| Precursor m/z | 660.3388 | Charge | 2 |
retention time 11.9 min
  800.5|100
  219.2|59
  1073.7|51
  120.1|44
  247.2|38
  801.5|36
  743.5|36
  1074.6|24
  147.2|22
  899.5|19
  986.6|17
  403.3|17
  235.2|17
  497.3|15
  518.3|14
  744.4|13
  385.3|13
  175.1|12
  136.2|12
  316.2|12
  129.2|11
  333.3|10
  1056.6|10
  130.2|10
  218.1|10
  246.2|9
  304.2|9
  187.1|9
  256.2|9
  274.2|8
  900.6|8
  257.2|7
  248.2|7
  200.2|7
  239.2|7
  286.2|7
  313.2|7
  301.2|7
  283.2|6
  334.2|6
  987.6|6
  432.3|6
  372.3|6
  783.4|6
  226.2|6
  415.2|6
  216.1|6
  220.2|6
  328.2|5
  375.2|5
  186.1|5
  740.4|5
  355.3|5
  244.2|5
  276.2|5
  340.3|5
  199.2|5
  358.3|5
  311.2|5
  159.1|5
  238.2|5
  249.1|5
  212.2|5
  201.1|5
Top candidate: VFSSVGPQGQGTR (99%)
Modifications: none
Molecular formula: C56H90N18O19
Theoretical neutral mass: 1318.6630 Da
Precursor mass error: +0.1 ppm
Bonds covered: 9 of 12
Protein: Enhancer of mRNA-decapping protein 4 (413099, A0A7M7TFF5)
Location: 973-985
Organism: Apis mellifera
Neutral mass: 1318.663 Da
Peak annotations:
  800.5|100 "y8"
  219.2|59 "a2"
  1073.7|51 "y11"
  120.1|44 "immonium F"
  247.2|38 "b2"
  801.5|36 "y8 iso1"
  743.5|36 "y7"
  1074.6|24 "y11 iso1"
  147.2|22 "?"
  899.5|19 "y9"
  986.6|17 "y10"
  403.3|17 "b4-H2O"
  235.2|17 "?"
  497.3|15 "?"
  518.3|14 "y5"
  744.4|13 "y7 iso1"
  385.3|13 "?"
  175.1|12 "y1"
  136.2|12 "?"
  316.2|12 "b3-H2O or y3-NH3"
  129.2|11 "?"
  333.3|10 "y3"
  1056.6|10 "y11-NH3"
  130.2|10 "?"
  218.1|10 "?"
  246.2|9 "?"
  304.2|9 "?"
  187.1|9 "?"
  256.2|9 "?"
  274.2|8 "?"
  900.6|8 "y9 iso1"
  257.2|7 "?"
  248.2|7 "?"
  200.2|7 "?"
  239.2|7 "?"
  286.2|7 "?"
  313.2|7 "?"
  301.2|7 "?"
  283.2|6 "?"
  334.2|6 "b3"
  987.6|6 "?"
  432.3|6 "?"
  372.3|6 "y7 2+"
  783.4|6 "y8-NH3"
  226.2|6 "?"
  415.2|6 "?"
  216.1|6 "?"
  220.2|6 "?"
  328.2|5 "?"
  375.2|5 "?"
  186.1|5 "?"
  740.4|5 "?"
  355.3|5 "?"
  244.2|5 "?"
  276.2|5 "y2"
  340.3|5 "?"
  199.2|5 "?"
  358.3|5 "?"
  311.2|5 "?"
  159.1|5 "?"
  238.2|5 "?"
  249.1|5 "?"
  212.2|5 "?"
  201.1|5 "?"

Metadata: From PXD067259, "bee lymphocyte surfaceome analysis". Sample from Apis mellifera. Conditions of this sample: material: hemocytes; extract: cell-surface tryptic shaving peptides. The peptides result from digestion with trypsin. Acquisition: HCD on Orbitrap Exploris 240. MS2 resolution: low (0.5 m/z tolerance).